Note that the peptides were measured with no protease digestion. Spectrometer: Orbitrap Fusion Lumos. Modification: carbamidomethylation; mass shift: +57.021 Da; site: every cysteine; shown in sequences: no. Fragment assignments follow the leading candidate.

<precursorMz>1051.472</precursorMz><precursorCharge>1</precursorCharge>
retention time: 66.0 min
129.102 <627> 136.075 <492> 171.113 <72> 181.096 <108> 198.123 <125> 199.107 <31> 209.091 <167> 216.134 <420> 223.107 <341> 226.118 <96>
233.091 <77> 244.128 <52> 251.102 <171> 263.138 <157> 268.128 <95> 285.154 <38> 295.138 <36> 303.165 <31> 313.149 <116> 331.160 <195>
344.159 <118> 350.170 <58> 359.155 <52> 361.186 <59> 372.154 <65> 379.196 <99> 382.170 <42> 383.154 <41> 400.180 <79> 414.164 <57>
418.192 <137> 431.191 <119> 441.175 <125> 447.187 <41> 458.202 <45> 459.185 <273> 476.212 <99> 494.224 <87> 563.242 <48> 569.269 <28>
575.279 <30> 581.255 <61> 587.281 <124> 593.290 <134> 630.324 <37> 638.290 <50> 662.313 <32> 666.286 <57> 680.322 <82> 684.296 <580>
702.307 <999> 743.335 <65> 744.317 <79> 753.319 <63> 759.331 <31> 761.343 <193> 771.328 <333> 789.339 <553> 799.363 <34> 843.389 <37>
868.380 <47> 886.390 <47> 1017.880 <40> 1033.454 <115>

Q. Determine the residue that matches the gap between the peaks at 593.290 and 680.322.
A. The gap equals 87.032 and corresponds to serine (S), which has a residue mass of 87.032.

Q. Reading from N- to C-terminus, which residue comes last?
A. Phenylalanine (F)

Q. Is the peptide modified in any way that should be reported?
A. Modified: yes (cyclisation to pyroglutamate on the N-terminus).

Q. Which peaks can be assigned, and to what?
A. 136.075: imm. Y, 181.096: a2, 198.123: internal SK-H2O, 209.091: b2, 216.134: internal SK, 223.107: internal YS-CO, 233.091: internal YS-H2O, 244.128: internal KD, 251.102: internal YS, 263.138: y2, 313.149: internal SKD-H2O, 331.160: internal SKD, 344.159: a3, 350.170: y3, 361.186: internal YSK-H2O, 372.154: b3, 379.196: internal YSK, 418.192: internal SKDS, 431.191: a4, 441.175: b4-H2O, 447.187: y4-H2O, 459.185: b4, 494.224: internal YSKD, 569.269: b5-H2O, 575.279: y5-H2O, 587.281: b5, 593.290: y5, 662.313: y6-H2O, 680.322: y6, 684.296: b6-H2O, 702.307: b6, 761.343: a7, 771.328: b7-H2O, 789.339: b7, 843.389: y7, 868.380: b8-H2O, 886.390: b8, 1033.454: precursor-H2O

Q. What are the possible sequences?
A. [Gln->pyro-Glu]-QPYSKDSPF (prob. 99%)